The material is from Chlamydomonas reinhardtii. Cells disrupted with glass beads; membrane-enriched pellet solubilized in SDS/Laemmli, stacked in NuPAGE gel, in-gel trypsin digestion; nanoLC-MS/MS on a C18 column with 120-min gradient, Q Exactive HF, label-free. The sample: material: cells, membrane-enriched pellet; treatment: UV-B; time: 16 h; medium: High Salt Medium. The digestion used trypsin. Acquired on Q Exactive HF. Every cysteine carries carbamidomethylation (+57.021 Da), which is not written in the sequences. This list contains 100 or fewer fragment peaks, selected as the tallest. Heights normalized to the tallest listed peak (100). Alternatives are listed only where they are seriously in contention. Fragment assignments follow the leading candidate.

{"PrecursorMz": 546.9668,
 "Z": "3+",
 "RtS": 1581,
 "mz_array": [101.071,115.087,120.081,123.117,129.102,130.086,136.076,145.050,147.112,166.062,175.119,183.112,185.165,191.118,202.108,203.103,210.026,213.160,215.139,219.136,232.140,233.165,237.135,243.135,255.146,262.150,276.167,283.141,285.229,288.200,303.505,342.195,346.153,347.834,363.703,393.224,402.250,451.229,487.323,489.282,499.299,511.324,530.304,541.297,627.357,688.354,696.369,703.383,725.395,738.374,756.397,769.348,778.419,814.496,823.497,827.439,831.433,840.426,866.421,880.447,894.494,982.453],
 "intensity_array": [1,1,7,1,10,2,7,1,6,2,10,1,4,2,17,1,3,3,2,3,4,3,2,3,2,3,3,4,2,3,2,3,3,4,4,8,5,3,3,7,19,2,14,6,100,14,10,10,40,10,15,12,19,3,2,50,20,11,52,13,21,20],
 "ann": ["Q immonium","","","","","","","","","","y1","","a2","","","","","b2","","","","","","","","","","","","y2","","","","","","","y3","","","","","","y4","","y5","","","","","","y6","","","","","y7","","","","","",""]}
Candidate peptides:
#1 IVLENSGVAEPQNIR (99%)
Modifications: none
Error: +3.0 ppm
Explained intensity: 33%
Bond coverage: 8 of 14
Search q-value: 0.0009
Taxon: Chlamydomonas reinhardtii
Precursor neutral mass: 1637.879 Da
Order not fixed by the main ion series: I1-V2, L3-V8